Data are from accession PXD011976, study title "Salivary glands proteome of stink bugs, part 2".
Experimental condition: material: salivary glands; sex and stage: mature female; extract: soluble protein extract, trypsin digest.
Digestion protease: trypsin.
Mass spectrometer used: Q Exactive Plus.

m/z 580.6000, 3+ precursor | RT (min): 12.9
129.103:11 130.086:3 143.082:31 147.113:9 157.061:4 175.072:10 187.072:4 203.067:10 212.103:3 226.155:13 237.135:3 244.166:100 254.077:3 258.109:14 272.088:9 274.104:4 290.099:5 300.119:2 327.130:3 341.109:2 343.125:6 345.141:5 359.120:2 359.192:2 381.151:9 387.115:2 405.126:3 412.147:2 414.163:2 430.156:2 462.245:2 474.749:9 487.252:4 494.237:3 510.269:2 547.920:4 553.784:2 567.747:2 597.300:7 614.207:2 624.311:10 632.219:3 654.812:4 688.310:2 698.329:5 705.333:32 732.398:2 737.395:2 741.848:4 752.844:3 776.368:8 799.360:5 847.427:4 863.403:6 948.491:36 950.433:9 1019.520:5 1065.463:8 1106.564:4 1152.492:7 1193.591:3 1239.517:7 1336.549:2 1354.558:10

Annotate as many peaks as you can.
| m/z | ion |
|---|---|
| 147.113 | y1+ |
| 244.166 | y2+ |
| 359.192 | y3+ |
| 487.252 | y4+ |
| 624.311 | y5+ |
| 737.395 | y6+ |
| 948.491 | y8+ |
| 474.749 | y8++ |
| 1019.520 | y9+ |
| 510.269 | y9++ |
| 1106.564 | y10+ |
| 553.784 | y10++ |
| 1193.591 | y11+ |
| 597.300 | y11++ |
| 654.812 | y12++ |
| 698.329 | y13++ |
| 741.848 | y14++ |
| 799.360 | y15++ |
| 143.082 | b2+ |
| 258.109 | b3+ |
| 345.141 | b4+ |
| 129.103 | y1-H2O+ |
| 130.086 | y1-NH3+ |
| 226.155 | y2-H2O+ |
| 327.130 | b4-H2O+ |
| 414.163 | b5-H2O+ |
| 157.061 | int SS-H2O |
| 175.072 | int SS |
| 187.072 | int AD |
| 203.067 | int DS |
| 212.103 | int PN |
| 272.088 | int DSS-H2O |
| 274.104 | int ADS |
| 290.099 | int DSS |
| 381.151 | int HQD |
| 405.126 | int DSSD |
| 462.245 | int PNIH |
| 494.237 | int IHQD |
| 705.333 | int PNIHQD |

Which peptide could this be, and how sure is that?
  AADSSDSSAPNIHQDPK, near certain, 99%

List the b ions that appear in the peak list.
b2, b3 and b4.

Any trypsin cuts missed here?
None were missed.

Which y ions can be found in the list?
y1, y2, y3, y4, y5, y6, y8, y9, y10, y11, y12, y13, y14 and y15.